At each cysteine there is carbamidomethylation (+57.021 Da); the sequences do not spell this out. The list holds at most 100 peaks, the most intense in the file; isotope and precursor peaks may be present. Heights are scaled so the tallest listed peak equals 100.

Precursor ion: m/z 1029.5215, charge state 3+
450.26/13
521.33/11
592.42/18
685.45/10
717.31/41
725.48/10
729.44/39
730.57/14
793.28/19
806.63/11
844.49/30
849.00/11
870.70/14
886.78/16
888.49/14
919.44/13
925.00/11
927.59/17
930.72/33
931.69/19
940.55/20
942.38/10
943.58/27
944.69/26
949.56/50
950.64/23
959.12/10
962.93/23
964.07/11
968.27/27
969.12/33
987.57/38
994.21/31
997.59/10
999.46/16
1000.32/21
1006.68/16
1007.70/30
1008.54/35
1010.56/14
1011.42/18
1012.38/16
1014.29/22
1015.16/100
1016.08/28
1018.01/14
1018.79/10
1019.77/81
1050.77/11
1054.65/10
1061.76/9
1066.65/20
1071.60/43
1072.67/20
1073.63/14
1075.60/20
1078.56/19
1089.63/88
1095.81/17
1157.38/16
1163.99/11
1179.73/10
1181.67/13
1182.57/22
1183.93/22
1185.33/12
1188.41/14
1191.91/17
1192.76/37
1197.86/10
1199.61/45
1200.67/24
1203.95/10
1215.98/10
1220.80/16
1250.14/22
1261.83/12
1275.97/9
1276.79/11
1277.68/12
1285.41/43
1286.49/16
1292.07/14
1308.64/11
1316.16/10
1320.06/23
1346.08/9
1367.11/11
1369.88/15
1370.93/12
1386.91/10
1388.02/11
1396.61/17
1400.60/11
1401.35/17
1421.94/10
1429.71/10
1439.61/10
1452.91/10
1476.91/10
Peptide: ALLGYADNQCKLELQGIQGAVDHAAAFGR 0.99
PTMs: only the fixed ones; Elemental formula: C134H212N40O42S; Explained intensity: 22%; From protein: Glyoxalase domain-containing protein 4 (Glod4, Q9CPV4); Location: 173-201; Protein's organism: Mus musculus; Order taken from the database: A1-L3, G4-Y5, A6-L12, E13-Q15, G16-I17, G19-A20, A26-R29
Fragment ions: 450.26 y4; 521.33 y5; 592.42 y6; 729.44 y7; 844.49 y8; 943.58 y9; 1071.60 y11; 1199.61 y12; 685.45 y14++; 870.70 y17++; 1285.41 y24++; 930.72 y26+++; 1008.54 b18++; 1179.73 b22++; 997.59 y10-NH3; 1181.67 y12-H2O; 1078.56 a10; 730.57 y7 13C; 1200.67 y12 13C

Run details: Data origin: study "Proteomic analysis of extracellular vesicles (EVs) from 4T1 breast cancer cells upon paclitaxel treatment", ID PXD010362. Derived from Mus musculus. Recorded for this sample: strain: 4T1; material: extracellular vesicles; treatment: vehicle (cremophor); time: 72 h; medium: EV-depleted medium with 5% FBS. Which instrument? LTQ Orbitrap Elite. Fragments were measured at unit resolution, so match them within 0.5 m/z.